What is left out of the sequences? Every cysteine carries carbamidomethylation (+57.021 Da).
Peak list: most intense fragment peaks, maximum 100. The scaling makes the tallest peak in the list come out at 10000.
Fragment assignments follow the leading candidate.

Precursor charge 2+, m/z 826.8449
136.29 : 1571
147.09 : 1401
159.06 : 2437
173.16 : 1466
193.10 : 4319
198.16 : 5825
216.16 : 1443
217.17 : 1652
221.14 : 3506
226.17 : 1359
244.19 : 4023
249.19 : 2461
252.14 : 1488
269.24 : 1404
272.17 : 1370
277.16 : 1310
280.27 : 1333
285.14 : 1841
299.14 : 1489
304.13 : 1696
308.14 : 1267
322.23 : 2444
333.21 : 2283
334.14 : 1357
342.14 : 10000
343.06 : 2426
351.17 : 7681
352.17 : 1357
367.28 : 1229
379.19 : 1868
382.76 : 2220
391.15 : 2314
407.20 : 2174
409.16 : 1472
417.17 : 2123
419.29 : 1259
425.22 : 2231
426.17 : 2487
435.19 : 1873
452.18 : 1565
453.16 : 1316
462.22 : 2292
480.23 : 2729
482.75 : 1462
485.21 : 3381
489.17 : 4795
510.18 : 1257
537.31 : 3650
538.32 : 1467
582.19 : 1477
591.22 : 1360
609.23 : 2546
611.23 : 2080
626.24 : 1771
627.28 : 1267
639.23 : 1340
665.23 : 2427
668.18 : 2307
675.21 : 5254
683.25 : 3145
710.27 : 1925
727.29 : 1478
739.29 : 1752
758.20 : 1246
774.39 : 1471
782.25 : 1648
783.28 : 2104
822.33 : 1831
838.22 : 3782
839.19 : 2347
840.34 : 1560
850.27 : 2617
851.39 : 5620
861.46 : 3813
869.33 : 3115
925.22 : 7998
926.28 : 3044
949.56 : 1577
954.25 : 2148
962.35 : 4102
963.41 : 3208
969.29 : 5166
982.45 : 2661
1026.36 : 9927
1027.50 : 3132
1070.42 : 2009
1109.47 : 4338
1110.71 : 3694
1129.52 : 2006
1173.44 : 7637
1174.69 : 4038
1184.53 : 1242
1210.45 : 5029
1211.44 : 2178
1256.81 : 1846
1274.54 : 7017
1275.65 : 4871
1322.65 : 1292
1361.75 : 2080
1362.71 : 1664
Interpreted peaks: [(342.14, "y2"), (489.17, "y3"), (675.21, "y4"), (838.22, "y5"), (925.22, "y6"), (1026.36, "y7"), (1173.44, "y8"), (1274.54, "y9"), (216.16, "b3"), (379.19, "b4"), (480.23, "b5"), (462.22, "b5-H2O"), (609.23, "b6-H2O"), (710.27, "b7-H2O"), (452.18, "a5"), (839.19, "y5 M+1"), (926.28, "y6 M+1"), (1027.50, "y7 M+1"), (1275.65, "y9 M+1")]
Match: ASGYTFTSYWM(+15.99)HW
Assignment confidence: 0.99
Alternatives: none close
Mods: oxidation on M11
Chemical formula: C79H97N17O21S
Precursor mass error: -0.8 ppm
Explained intensity: 31%
Precursor neutral mass: 1651.675 Da
Peptide ends: one end was not made by the enzyme

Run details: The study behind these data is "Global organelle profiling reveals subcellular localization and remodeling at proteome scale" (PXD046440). Organisms in this study: Homo sapiens and Human coronavirus OC43. Native immunoprecipitation of endogenously tagged proteins from HEK293 cells, on-bead tryptic digestion; reverse-phase nanoLC (EasyNano 1200) coupled to Orbitrap Fusion Lumos. Sample details: strain: HEK293; material: cells. Proteolysis: trypsin. The mass spectrometer used was Orbitrap Fusion Lumos, with HCD as the fragmentation method. Fragments were measured at unit resolution, so match them within 0.5 m/z.